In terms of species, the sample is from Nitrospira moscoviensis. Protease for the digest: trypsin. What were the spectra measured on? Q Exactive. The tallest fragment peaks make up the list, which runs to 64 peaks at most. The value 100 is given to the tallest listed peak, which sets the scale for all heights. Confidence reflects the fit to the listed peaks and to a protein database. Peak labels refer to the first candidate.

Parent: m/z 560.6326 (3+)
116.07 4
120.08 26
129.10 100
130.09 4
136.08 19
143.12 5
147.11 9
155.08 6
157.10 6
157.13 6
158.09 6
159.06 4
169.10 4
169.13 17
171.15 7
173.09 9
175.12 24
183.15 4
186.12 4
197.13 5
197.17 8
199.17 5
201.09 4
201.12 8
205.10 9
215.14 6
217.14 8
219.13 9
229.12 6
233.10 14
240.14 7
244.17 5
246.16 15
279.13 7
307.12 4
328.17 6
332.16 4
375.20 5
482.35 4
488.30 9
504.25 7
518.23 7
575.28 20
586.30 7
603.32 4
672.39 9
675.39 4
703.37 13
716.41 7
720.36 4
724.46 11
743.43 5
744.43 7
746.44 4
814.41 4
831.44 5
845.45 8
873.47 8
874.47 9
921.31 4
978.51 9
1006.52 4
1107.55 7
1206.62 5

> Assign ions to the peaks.
120.08 -> imm. F, 158.09 -> y1-NH3, 175.12 -> y1, 246.16 -> y2, 279.13 -> y5-H2O++, 332.16 -> internal-TMV, 375.20 -> y3, 504.25 -> y4, 575.28 -> y5, 703.37 -> y6, 814.41 -> y7-NH3, 831.44 -> y7, 978.51 -> y8, 1107.55 -> y9, 1206.62 -> y10

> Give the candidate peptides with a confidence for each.
KITMVEFQKAEEAR
Reliability: 0.99
Further peaks fit a co-eluting peptide: RLIVQGGIELDGQKR/3 at m/z 561.33, with 482.35 -> b4, 488.30 -> y4, 603.32 -> y5, 716.41 -> y6, 845.45 -> y7